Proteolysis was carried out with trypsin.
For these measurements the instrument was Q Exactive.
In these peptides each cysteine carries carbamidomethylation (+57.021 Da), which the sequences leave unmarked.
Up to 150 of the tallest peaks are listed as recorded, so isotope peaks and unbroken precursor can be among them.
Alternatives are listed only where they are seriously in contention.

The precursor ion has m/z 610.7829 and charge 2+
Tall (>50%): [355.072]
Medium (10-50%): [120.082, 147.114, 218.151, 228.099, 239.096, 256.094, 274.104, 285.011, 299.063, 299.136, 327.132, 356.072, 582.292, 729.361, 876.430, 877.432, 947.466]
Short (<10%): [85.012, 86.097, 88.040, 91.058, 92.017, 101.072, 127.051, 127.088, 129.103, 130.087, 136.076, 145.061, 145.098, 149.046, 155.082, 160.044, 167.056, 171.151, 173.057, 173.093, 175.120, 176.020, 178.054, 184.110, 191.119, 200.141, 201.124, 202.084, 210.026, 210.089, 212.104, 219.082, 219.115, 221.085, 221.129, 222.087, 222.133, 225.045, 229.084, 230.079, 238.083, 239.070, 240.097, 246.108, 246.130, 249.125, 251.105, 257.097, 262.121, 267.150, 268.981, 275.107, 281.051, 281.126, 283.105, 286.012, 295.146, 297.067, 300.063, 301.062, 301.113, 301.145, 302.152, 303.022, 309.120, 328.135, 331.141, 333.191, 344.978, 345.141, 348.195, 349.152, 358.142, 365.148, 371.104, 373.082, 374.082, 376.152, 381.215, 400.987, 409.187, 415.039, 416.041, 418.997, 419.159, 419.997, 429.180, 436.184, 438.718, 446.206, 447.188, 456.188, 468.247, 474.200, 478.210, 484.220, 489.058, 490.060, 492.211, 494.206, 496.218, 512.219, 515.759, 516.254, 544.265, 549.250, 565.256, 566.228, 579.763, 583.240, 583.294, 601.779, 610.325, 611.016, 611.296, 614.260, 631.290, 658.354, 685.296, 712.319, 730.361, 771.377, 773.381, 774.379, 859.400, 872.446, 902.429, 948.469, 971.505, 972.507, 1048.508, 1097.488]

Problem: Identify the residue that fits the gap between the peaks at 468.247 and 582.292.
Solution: The residue mass of asparagine (N) is 114.043, which matches the gap of 114.045.

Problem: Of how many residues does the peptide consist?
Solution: Peptide length = 11 residues.

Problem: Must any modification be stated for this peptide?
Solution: No, nothing to report.

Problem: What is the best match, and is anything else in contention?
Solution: DGTAFFNSYAK
Probability: 0.99

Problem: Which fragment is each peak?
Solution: 876.430 y7+, 729.361 y6+, 256.094 b3-H2O+, 947.466 y8+, 274.104 b3+, 327.132 b4-H2O+, 120.082 Imm-F, 582.292 y5+, 877.432 y7+ iso1, 218.151 y2+, 147.114 y1+, 173.057 b2+, 468.247 y4+, 948.469 y8+ iso1, 730.361 y6+ iso1, 246.108 a3+, 381.215 y3+, 129.103 y1-H2O+, 145.098 internal TA-CO, 173.093 internal TA, 88.040 a1+, 191.119 internal AF-CO, 515.759 y9-H2O++, 136.076 Imm-Y, 130.087 y1-NH3+, 345.141 b4+, 145.061 a2+, 262.121 internal FN, 155.082 internal TA-H2O, 349.152 internal FNS, 219.115 internal AF, 267.150 internal FF-CO, 474.200 b5-H2O+, 438.718 y7++, 295.146 internal FF, 436.184 internal NSYA, 275.107 b3+ iso1, 202.084 internal NS, 200.141 y2-H2O+, 365.148 internal NSY, 859.400 y7-NH3+, 583.294 y5+ iso1, 544.265 y10-H2O++, 257.097 b3-H2O+ iso1, 331.141 internal FNS-H2O, 492.211 b5+, 409.187 internal FFN, 601.779 prec-H2O++, 512.219 internal FNSY, 328.135 b4-H2O+ iso1, 251.105 internal SY, 1048.508 y9+, 496.218 internal FFNS, 201.124 y2-NH3+

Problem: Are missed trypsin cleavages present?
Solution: Zero missed sites.

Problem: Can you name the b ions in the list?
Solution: b2, b3, b4 and b5.

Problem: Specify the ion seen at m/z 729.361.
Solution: The signal at m/z 729.361 is annotated y6+: the last 6 residues (FNSYAK), charge 1+.

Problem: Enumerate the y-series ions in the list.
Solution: y1, y2, y3, y4, y5, y6, y7, y8 and y9.